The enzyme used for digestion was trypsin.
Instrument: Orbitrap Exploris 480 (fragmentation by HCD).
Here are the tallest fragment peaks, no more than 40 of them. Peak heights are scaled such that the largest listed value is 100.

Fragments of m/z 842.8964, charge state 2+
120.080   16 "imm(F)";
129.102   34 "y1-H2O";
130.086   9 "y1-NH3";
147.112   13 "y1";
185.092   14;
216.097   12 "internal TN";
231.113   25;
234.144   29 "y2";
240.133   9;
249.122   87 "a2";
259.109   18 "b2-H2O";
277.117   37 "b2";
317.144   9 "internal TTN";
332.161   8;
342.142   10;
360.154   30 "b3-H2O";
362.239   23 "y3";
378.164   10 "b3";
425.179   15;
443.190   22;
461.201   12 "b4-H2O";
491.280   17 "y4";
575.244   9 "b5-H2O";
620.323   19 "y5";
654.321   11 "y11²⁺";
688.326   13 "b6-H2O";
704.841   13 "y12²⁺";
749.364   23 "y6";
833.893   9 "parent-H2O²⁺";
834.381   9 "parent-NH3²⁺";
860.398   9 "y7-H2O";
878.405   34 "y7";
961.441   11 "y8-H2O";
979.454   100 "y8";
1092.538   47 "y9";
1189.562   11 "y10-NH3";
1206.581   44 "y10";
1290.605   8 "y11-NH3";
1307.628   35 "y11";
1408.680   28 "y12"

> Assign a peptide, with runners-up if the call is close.
EFTTNLTEEEEKSK
Match confidence: 0.99

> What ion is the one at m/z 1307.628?
m/z 1307.628, ion y11, the last 11 residues (TNLTEEEEKSK), charge 1+.